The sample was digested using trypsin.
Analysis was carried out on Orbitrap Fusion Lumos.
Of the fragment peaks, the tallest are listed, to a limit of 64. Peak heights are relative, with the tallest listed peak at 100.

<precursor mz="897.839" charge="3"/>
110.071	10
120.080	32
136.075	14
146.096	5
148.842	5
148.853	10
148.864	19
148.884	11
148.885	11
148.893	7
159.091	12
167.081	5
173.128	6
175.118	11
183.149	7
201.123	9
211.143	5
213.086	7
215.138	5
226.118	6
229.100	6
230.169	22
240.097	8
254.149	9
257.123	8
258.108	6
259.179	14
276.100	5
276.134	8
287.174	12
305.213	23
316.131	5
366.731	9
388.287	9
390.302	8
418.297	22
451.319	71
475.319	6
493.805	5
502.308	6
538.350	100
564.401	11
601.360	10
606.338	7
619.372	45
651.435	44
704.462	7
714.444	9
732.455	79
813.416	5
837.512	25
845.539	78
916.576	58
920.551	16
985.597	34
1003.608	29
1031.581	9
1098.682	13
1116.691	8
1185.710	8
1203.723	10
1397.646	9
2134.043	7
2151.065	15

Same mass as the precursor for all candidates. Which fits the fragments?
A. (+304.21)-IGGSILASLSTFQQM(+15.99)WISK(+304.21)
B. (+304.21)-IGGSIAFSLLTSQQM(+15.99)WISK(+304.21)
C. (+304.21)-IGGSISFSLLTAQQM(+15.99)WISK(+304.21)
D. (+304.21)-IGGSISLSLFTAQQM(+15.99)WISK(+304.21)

The peptide is (+304.21)-IGGSILASLSTFQQM(+15.99)WISK(+304.21) (A).

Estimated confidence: 99%
Fragment ions: y2 = 538.35; b5 = 732.46; b6 = 845.54; y1 = 451.32; b7 = 916.58; b4 = 619.37; y3 = 651.44; b8-H2O = 985.60; immonium F = 120.08; b8 = 1003.61; y4 = 837.51; whole tag = 305.21; b1 = 418.30; y5-CH4SO = 920.55; b9-H2O = 1098.68; immonium W = 159.09; b4-H2O = 601.36; b10 = 1203.72; b5-H2O = 714.44; int. SI = 201.12; int. QQ = 257.12; int. FQ = 276.13; b9 = 1116.69; b10-H2O = 1185.71; a1 = 390.30; a5 = 704.46; b2 = 475.32; int. SI-CO = 173.13; int. QM(+15.99) = 276.10